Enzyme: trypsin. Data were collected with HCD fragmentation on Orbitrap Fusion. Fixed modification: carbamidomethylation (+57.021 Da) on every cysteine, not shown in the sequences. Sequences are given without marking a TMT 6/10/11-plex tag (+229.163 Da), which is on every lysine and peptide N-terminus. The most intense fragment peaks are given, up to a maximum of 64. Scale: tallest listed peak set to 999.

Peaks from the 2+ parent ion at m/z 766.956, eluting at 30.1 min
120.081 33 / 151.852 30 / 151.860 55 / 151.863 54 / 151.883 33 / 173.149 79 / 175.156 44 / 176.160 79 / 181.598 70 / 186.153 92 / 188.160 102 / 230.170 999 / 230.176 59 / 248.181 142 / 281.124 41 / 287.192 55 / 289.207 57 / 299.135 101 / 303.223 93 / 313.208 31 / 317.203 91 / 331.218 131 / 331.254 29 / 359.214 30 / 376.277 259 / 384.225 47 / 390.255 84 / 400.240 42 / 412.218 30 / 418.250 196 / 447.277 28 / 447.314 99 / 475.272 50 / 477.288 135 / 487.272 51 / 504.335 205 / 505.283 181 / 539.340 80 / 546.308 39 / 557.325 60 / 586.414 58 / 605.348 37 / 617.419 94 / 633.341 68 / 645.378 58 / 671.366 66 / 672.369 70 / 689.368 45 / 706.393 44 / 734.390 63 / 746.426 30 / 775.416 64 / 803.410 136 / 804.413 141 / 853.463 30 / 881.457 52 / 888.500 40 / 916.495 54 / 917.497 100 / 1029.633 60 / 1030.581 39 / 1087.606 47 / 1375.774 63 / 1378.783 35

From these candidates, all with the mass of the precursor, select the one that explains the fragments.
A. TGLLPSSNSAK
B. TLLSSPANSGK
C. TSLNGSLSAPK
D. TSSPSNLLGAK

Option: D; peptide: TSSPSNLLGAK.

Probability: 0.99
Peak identities: 376.277: y1, 447.314: y2, 504.335: y3, 617.419: y4, 331.218: b1, 418.250: b2, 505.283: b3, 689.368: b5, 803.410: b6, 916.495: b7, 400.240: b2-H2O, 487.272: b3-H2O, 303.223: a1, 390.255: a2, 477.288: a3, 775.416: a6, 888.500: a7, 281.124: int(PSN-H2O), 299.135: int(PSN), 412.218: int(PSNL), 230.170: whole tag, 804.413: b6 isotope